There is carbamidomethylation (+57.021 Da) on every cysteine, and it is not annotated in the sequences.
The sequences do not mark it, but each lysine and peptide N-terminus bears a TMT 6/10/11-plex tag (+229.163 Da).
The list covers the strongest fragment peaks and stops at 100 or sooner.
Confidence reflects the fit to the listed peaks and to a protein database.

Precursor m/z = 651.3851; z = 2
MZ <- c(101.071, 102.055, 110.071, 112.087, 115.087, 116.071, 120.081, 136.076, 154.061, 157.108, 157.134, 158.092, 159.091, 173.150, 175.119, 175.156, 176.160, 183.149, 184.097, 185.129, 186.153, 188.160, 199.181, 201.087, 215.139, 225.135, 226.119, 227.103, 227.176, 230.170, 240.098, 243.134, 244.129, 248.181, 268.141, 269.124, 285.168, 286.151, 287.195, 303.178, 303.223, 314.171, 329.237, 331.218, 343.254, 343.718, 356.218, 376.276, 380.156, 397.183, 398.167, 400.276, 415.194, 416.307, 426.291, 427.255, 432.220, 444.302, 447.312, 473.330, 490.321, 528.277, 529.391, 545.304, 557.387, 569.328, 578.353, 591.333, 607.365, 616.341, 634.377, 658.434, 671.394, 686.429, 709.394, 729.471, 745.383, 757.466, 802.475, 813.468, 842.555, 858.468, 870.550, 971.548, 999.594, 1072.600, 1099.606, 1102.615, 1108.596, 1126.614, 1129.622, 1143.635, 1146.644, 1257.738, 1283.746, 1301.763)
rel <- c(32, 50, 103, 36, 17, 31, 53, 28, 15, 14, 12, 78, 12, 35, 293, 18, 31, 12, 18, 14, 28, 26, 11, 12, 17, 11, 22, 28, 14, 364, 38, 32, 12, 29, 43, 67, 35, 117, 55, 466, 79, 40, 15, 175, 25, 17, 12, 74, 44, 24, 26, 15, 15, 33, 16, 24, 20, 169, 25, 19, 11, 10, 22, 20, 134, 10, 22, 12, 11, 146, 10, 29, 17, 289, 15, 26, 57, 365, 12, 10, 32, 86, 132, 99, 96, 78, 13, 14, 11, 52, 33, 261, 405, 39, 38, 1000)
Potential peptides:
#1 TLLEALEQR (very strong, 99%)
Molecular formula: C54[13C]4H101N14[15N]O18
Calculated monoisotopic mass: 1300.7554 Da
Error: +0.2 ppm
Explained intensity: 69%
Protein: Coiled-coil and C2 domain-containing protein 1A (CC2D1A, Q6P1N0)
Position in protein: 347-355
Species: Homo sapiens
Ions assigned: 175.119: y_1+; 303.178: y_2+; 432.220: y_3+; 545.304: y_4+; 616.341: y_5+; 745.383: y_6+; 858.468: y_7+; 971.548: y_8+; 331.218: b_1+; 444.302: b_2+; 557.387: b_3+; 686.429: b_4+; 757.466: b_5+; 870.550: b_6+; 999.594: b_7+; 157.108: y_1-H2O+; 158.092: y_1-NH3+; 285.168: y_2-H2O+; 286.151: y_2-NH3+; 415.194: y_3-NH3+; 528.277: y_4-NH3+; 426.291: b_2-H2O+; 303.223: a_1+; 416.307: a_2+; 529.391: a_3+; 658.434: a_4+; 729.471: a_5+; 842.555: a_6+; 1301.763: prec+; 157.134: AL-CO internal; 185.129: AL internal; 199.181: LL-CO internal; 201.087: EA internal; 215.139: LE-CO internal; 227.176: LL internal; 243.134: LE internal; 314.171: LEA internal; 356.218: LLE internal; 427.255: LLEA internal; 101.071: immonium Q; 102.055: immonium E; 112.087: immonium R-NH3; 230.170: intact tag

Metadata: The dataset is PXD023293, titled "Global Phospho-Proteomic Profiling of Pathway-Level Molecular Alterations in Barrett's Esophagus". Material from Homo sapiens was analysed. Conditions of this sample: material: esophageal biopsy; multiplexed: Barrett's esophagus, paired adjacent normal and non-Barrett's control biopsies. The digest was prepared with trypsin. The instrument was Q Exactive HF-X. Note that fragments of known charge are reported as if singly charged.